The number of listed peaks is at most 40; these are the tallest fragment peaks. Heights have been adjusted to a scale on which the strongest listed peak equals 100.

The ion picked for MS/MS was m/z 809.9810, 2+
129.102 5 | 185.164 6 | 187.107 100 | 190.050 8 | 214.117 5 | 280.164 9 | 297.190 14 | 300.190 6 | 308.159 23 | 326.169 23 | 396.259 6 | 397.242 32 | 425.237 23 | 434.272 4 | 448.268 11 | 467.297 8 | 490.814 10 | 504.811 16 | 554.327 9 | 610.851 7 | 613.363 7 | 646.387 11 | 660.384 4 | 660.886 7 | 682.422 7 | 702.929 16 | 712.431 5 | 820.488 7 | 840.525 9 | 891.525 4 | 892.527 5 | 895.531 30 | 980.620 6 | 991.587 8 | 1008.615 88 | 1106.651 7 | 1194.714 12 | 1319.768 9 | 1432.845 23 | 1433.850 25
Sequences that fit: {"(pyro)-QTLVPAKVASKNVIPA": "almost certain, 99%"}
PTMs: cyclisation to pyroglutamate on the N-terminus | Backbone bonds with an ion: 8 of 15 | From protein: Prosaposin (PSAP, P07602) | Location: 280-295 | Neutral mass: 1617.947 Da
Annotated peaks:
y2 +PA: 187.107
y3 +I: 300.190
y12: 1194.714
b3 +(pyro)-QTL: 326.169
b4 +V: 425.237
b8: 820.488
b9 +A: 891.525
b11 +SK: 1106.651
b12++ +N: 610.851
b13 +V: 1319.768
b13++: 660.384
b14 +I: 1432.845
y10-H2O: 1008.615
y10-H2O++: 504.811
b3-H2O: 308.159
a4: 397.242
int(NV): 214.117
int(PAK): 297.190
int(VPAK): 396.259
int(PAKVA): 467.297
int(PAKVAS): 554.327
b13++ 13C: 660.886
b9 13C: 892.527
b14 13C: 1433.850

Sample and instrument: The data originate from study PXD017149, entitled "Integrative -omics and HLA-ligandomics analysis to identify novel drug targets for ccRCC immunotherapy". Organism of origin: Homo sapiens. Note that the peptides were measured with no protease digestion. Recorded with HCD fragmentation (instrument: LTQ Orbitrap).